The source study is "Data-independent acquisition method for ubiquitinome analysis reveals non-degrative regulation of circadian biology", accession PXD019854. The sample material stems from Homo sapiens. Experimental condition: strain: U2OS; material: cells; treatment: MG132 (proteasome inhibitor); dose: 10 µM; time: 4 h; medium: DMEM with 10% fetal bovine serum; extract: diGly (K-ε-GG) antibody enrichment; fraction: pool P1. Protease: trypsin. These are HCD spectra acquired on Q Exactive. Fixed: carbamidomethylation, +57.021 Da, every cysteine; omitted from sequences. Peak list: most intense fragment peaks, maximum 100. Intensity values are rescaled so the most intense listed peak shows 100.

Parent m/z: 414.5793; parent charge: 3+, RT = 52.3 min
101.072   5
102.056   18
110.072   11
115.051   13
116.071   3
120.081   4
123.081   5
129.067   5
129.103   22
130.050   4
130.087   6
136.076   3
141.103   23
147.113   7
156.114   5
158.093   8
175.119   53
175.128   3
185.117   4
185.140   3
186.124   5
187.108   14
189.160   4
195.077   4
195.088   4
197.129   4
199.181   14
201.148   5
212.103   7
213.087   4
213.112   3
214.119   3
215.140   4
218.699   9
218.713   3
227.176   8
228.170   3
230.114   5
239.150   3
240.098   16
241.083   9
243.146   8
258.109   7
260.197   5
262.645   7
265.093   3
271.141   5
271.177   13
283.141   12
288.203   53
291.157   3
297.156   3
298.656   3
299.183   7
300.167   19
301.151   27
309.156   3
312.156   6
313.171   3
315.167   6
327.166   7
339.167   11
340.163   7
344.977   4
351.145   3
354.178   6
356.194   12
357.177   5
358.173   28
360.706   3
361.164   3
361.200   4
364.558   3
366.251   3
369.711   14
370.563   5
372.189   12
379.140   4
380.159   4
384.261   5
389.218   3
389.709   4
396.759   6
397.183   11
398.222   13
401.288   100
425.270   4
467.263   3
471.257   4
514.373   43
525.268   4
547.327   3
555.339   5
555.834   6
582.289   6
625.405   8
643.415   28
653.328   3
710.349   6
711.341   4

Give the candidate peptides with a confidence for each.
QEVK[GG]EILLR
Conf.: 0.99

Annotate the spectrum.
a1 = 101.072 | immonium E = 102.056 | y1-NH3 = 158.093 | y1 = 175.119 | int(IL-CO) = 199.181 | y3^2 = 201.148 | int(IL) = 227.176 | a2 = 230.114 | b2-H2O = 240.098 | b2-NH3 = 241.083 | b2 = 258.109 | y2-NH3 = 271.177 | y2 = 288.203 | b4-H2O^2 = 291.157 | b3-H2O = 339.167 | int(K[GG]E-H2O) = 354.178 | b3 = 357.177 | int(K[GG]E) = 372.189 | y3-NH3 = 384.261 | y3 = 401.288 | int(EVK[GG]) = 471.257 | y4 = 514.373 | b4-NH3 = 582.289 | y5-H2O = 625.405 | y5 = 643.415 | b5-H2O = 710.349